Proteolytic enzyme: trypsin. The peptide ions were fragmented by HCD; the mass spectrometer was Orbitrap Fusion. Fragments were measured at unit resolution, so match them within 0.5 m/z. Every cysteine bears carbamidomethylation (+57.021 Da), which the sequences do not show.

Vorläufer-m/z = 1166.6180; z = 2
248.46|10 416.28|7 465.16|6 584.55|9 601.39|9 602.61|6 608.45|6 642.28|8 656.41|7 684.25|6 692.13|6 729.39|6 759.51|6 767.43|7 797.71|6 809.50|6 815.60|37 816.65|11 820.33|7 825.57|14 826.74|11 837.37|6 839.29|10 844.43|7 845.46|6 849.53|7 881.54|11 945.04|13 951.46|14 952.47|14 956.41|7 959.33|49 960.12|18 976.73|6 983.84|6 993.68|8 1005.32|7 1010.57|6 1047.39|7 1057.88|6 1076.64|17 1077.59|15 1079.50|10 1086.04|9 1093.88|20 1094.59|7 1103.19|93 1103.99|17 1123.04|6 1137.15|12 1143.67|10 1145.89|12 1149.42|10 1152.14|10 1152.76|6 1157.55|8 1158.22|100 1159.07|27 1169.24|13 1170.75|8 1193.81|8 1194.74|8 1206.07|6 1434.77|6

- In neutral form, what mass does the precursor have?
  Neutral mass = 2 × (m/z − 1.00728) = 2331.221 Da.

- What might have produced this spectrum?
  SIGLGRPGGRIEEEAPAPEPATK, 0.99

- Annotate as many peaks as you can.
  248.46 = y2, 416.28 = y4, 584.55 = b6, 642.28 = y6, 767.43 = a9, 881.54 = y9, 951.46 = b10, 959.33 = b19^2+, 993.68 = y10-NH3, 1010.57 = y10, 1093.88 = b22^2+, 1157.55 = parent-H2O^2+, 1193.81 = b12, 1434.77 = b14-NH3

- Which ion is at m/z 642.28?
  The signal at m/z 642.28 is annotated y6: the last 6 residues (PEPATK), charge 1+.